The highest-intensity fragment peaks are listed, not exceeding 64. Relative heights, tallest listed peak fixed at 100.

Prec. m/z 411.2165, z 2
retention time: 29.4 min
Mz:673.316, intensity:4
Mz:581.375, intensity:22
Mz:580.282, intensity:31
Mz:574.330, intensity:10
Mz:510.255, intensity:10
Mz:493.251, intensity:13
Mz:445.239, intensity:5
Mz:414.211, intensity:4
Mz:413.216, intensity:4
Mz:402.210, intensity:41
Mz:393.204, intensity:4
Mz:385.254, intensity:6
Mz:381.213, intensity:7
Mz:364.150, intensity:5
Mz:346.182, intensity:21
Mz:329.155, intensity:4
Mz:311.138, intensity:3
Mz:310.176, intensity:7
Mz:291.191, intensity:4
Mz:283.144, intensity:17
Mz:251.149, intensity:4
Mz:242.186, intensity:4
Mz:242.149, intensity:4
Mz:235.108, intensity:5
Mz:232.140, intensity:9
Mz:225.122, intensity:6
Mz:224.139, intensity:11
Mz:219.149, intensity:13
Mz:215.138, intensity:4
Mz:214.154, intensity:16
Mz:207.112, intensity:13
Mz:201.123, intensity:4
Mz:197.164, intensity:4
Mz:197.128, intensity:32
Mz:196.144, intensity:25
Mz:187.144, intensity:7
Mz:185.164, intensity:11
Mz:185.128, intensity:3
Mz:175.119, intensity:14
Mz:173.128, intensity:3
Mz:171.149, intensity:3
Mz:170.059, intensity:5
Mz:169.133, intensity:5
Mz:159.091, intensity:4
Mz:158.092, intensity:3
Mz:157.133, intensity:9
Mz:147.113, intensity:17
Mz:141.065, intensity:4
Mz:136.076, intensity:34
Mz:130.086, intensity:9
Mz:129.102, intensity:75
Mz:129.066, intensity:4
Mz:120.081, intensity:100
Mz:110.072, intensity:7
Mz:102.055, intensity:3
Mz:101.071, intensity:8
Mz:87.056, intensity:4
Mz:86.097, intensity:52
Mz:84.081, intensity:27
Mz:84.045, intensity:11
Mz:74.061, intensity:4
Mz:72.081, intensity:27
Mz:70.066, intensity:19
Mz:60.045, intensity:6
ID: QLSFNGR
Estimated probability: 0.99
Chemical formula: C35H56N12O11
Intensity explained: 41%
Bonds covered: 5 of 6
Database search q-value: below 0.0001
From protein: Uncharacterized protein (100115831, A0A7M7H1W5)
Residues: 40-46
Measured neutral mass: 820.418 Da
Order not shown by the fragments: Q1-L2
Fragment annotation: 120.081 = imm F; 86.097 = imm L/I; 402.210 = prec-H2O++; 580.282 = y5; 346.182 = y3; 214.154 = a2; 175.119 = y1; 493.251 = y4; 84.045 = imm Q-NH3; 224.139 = b2-H2O; 232.140 = y2; 101.071 = a1; 225.122 = b2-NH3; 60.045 = imm S; 87.056 = imm N; 329.155 = y3-NH3; 242.149 = b2; 158.092 = y1-NH3

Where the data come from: The biological source of the sample is Nasonia vitripennis. For digestion, trypsin was used. The experiment used Q Exactive HF as its mass spectrometer.